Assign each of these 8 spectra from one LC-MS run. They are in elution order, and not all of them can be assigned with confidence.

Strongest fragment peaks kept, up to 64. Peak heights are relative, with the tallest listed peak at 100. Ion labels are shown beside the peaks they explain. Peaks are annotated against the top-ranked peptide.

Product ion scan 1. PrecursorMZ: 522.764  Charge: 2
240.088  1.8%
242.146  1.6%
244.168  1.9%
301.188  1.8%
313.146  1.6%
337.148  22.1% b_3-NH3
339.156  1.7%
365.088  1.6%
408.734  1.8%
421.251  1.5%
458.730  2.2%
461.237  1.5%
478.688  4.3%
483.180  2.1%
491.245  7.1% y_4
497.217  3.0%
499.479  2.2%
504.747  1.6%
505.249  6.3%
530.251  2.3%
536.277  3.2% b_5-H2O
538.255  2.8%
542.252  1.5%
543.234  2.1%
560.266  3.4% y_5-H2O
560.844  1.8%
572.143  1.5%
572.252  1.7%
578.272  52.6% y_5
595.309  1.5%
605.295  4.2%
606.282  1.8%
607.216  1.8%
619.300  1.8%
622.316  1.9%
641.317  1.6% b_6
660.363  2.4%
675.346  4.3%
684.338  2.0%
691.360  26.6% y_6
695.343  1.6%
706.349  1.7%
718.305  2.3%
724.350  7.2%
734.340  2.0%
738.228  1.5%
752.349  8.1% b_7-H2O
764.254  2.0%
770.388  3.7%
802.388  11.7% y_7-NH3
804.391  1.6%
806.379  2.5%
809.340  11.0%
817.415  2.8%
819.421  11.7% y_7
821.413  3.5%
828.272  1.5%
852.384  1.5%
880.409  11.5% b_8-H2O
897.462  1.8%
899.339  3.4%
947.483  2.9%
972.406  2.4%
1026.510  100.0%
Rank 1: QPQLSSEQK
ID confidence: 99%
Monoisotopic mass: 1043.5247 Da
From protein: Mitochondrial import inner membrane translocase subunit (PDIGIT_LOCUS1561, A0A9W4U523)
Location: 8-16

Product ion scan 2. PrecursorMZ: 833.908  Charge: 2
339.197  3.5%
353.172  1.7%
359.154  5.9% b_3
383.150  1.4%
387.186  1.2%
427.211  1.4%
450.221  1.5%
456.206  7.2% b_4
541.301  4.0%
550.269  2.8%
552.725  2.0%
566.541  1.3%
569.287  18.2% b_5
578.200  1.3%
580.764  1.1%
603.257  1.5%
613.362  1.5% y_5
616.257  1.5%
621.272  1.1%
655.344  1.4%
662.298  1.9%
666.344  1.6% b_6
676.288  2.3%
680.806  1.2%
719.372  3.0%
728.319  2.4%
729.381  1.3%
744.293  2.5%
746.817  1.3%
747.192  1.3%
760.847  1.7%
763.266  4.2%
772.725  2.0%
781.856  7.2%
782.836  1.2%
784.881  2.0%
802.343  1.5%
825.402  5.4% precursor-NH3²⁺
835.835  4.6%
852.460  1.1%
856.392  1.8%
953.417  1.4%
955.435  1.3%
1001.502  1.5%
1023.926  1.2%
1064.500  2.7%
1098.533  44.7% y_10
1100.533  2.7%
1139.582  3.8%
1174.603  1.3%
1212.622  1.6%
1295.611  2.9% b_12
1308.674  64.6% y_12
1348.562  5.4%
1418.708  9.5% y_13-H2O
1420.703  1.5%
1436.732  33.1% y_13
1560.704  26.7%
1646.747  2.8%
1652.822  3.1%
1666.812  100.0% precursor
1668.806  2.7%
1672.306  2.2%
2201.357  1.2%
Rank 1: TEQPLPDSDAQIQPK
ID confidence: 99%
Monoisotopic mass: 1665.8210 Da
From protein: Vacuolar protein sorting-associated protein 9a (PDIGIT_LOCUS5639, A0A9W4XI86)
Location: 129-143

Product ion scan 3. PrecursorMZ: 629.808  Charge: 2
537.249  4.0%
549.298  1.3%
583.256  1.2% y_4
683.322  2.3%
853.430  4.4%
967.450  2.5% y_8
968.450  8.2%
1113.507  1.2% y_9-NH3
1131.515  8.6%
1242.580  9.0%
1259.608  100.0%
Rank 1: KYDGIVEC(+57.02)FK
ID confidence: 60%
Could also be: another sequence or form (40%)

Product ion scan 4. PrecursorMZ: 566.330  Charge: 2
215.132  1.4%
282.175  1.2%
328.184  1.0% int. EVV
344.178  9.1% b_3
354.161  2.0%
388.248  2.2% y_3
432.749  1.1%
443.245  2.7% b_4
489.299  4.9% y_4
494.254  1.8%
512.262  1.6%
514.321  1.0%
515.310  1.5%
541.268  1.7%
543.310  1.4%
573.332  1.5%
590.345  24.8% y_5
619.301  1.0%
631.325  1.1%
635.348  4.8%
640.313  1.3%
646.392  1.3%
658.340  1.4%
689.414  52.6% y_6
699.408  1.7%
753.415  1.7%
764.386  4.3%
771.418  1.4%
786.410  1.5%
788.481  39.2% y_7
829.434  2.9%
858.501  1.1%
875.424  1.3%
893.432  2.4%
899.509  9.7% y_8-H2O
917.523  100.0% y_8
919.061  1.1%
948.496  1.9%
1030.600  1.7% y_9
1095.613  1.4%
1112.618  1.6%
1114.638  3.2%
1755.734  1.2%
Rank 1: TIEVVTTQLK
ID confidence: 99%
Monoisotopic mass: 1130.6547 Da
From protein: Triosephosphate isomerase (PDIGIT_LOCUS14128, A0A9W4XWJ0)
Location: 138-147

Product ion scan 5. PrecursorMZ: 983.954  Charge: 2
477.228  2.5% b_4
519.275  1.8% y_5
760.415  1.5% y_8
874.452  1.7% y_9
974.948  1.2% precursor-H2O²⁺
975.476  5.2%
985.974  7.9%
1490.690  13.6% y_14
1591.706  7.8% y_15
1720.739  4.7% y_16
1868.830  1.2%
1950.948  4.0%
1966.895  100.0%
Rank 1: VFETPEEC(+57.02)TNGAIATAEK
ID confidence: 90%
Monoisotopic mass: 1965.8990 Da
From protein: Probable enoyl-CoA hydratase, mitochondrial (PDIGIT_LOCUS13479, A0A9W4URV5)
Location: 211-228

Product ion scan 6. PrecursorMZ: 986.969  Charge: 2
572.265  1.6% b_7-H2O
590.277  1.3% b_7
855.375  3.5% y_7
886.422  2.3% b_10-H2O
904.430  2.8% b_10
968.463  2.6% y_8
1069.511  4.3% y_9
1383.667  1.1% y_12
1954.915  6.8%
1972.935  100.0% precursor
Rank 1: TGTGSSVNTVTITDSTEFR
ID confidence: 60%
Could also be: another sequence or form (40%)

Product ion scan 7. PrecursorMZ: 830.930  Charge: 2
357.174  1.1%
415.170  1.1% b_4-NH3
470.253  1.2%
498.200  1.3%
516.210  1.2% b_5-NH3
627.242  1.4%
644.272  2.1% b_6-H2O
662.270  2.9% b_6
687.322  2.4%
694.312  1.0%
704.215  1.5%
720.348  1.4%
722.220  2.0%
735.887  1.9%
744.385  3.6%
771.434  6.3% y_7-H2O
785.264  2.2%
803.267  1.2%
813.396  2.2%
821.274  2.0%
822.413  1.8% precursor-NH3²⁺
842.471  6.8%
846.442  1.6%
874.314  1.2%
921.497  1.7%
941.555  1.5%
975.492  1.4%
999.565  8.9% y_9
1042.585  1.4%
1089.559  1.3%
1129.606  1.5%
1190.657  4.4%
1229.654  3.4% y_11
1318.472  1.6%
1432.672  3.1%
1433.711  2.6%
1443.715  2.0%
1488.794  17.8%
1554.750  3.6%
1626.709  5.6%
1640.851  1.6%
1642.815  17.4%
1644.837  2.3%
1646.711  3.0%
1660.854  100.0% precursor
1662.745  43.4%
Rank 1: QTAMTEPLVDTVDLK
ID confidence: 60%
Could also be: another sequence or form (40%)

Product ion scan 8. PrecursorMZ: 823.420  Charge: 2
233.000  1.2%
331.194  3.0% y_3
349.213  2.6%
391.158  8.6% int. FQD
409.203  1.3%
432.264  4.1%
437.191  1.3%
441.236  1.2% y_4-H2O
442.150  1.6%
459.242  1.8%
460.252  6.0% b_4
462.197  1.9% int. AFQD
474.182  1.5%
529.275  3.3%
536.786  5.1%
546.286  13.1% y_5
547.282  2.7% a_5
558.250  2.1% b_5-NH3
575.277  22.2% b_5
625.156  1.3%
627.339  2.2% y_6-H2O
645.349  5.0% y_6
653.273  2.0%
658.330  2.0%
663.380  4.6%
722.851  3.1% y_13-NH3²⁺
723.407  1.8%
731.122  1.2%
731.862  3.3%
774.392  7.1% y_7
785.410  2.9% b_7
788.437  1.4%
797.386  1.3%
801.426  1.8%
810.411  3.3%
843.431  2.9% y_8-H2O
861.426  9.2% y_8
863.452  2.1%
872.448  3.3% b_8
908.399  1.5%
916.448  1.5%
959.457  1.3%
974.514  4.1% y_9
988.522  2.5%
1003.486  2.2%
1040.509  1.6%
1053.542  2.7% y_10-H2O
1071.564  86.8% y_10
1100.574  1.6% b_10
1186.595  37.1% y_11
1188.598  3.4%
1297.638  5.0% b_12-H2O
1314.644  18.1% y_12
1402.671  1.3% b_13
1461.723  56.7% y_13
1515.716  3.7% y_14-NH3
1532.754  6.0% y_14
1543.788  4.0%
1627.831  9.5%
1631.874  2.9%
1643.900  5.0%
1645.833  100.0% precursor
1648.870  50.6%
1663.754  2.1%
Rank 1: LAFQDPLSEVSQSPK
ID confidence: 99%
Monoisotopic mass: 1644.8359 Da
From protein: Rho-GTPase-activating protein 8 (PDIGIT_LOCUS14780, A0A9W4USM2)
Location: 163-177

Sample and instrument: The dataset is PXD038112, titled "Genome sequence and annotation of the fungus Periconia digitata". The specimen is from Periconia digitata. Experimental condition: strain: Y3 (CNCM I-4278); material: mycelium. Digestion enzyme: trypsin. Mass spectrometer used: timsTOF Pro.